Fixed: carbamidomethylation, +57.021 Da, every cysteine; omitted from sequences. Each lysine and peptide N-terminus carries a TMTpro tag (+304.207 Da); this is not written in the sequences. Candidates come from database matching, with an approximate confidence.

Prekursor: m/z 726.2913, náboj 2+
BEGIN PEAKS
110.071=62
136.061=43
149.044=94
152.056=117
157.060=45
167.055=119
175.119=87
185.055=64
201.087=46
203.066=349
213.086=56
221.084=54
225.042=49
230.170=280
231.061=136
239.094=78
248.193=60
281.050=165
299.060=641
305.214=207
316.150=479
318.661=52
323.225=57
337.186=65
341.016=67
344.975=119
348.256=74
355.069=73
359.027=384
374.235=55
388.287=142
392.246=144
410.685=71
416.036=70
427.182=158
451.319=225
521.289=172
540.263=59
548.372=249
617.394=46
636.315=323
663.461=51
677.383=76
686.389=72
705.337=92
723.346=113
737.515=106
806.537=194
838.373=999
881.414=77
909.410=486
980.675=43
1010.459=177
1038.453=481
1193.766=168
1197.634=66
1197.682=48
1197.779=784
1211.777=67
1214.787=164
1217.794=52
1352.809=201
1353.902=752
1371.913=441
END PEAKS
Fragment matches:
392.246: b1 +S
521.289: b2 +E
636.315: b3 +D
723.346: b4 +S
838.373: b5 +D
909.410: b6 +A
1038.453: b7 +E
203.066: y2-H3PO4
316.150: y3-H3PO4
705.337: b4-H2O
881.414: a6
1010.459: a7
305.214: whole tag
Candidates:
  SEDSDAELS[+79.9663]D (confidence 0.99)
Chemical formula: C48[13C]7H88N11[15N]2O30P
Bond coverage: 7 of 9
Species: Mus musculus

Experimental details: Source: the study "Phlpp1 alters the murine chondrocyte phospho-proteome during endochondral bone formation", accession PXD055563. Species of origin: Mus musculus. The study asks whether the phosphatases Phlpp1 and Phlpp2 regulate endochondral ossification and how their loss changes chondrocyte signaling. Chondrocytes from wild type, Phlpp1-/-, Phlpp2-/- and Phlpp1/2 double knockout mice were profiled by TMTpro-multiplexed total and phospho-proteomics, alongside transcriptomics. Recorded for this sample: material: chondrocytes; extract: phosphopeptide enriched (Fe-NTA); fraction: 11. Digest: trypsin. Mass spectrometer used: Orbitrap Fusion Lumos.